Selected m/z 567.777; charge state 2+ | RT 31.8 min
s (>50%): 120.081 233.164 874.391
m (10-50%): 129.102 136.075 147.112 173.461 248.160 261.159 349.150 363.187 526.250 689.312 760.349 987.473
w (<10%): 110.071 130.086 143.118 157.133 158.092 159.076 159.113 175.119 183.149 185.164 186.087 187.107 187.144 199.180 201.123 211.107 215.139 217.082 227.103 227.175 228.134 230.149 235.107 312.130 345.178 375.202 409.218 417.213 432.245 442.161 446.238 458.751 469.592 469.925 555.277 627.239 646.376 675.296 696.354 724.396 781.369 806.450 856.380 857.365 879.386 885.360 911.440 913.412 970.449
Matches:
- FLNAYYESK (prob. 99%)
Mods: none | Monoisotopic mass: 1133.5393 Da | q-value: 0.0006
Ions assigned: immonium F (120.081); y1-18 (129.102); y1-17 (130.086); immonium Y (136.075); y1 (147.112); int NA-28 (158.092); int NA (186.087); int ES (217.082); int LN (228.134); a2 (233.164); int AY (235.107); b2 (261.159); y3-18 (345.178); int NAY (349.150); y3 (363.187); b3 (375.202); b4 (446.238); y4 (526.250); y5 (689.312); y6 (760.349); y7-18 (856.380); y7-17 (857.365); y7 (874.391); y8 (987.473)

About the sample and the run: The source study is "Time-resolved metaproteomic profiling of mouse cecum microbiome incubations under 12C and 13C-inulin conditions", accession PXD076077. Proteolysis was carried out with trypsin. These are HCD spectra acquired on Orbitrap Fusion.